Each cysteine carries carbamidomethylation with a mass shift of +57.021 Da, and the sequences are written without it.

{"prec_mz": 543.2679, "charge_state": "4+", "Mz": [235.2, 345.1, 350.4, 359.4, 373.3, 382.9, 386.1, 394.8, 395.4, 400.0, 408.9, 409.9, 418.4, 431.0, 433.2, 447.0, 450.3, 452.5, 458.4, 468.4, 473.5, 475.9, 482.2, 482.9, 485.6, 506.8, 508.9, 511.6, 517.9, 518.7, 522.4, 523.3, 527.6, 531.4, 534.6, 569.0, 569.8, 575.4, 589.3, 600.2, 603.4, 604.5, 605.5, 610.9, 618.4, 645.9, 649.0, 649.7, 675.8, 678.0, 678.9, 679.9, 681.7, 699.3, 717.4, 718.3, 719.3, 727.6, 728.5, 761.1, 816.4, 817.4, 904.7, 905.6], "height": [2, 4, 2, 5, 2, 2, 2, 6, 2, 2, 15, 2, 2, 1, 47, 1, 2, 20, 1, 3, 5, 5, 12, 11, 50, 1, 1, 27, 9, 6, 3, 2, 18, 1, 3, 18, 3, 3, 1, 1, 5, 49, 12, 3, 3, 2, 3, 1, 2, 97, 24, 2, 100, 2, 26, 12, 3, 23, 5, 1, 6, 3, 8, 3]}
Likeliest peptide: GAPHPASVVM(+15.99)ADAWNKPYSR [99%]
Modified residues: oxidation on M10 | Theoretical neutral mass: 2169.0426 Da | Precursor mass error: -0.0 ppm | Intensity explained: 70% | Bonds covered: 10 of 19 | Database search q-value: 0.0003 | Protein's organism: Ceratopteris richardii
Ions assigned:
ion	m/z
b(4)-H2O	345.1
b(9)++	408.9
y(11)+++	452.5
b(10)++	482.2
y(12)+++	485.6
y(8)++	511.6
b(11)++	517.9
y(4)	522.4
y(9)++	569.0
b(12)++	575.4
y(10)++	604.5
b(13)++	610.9
b(7)	618.4
y(11)++	678.0
y(18)+++	681.7
b(8)	717.4
b(8) M+1	718.3
y(12)++	727.6
b(9)	816.4
b(9) M+1	817.4
y(16)++	904.7

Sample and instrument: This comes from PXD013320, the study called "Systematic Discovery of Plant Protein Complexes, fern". Sampled organism(s): Ceratopteris richardii. Sample details: run type: fraction series; material: frond extract; extract: native extract, size exclusion chromatography. Protease used: trypsin. MS instrument: Orbitrap Fusion. Fragment m/z values are accurate only to about 0.5.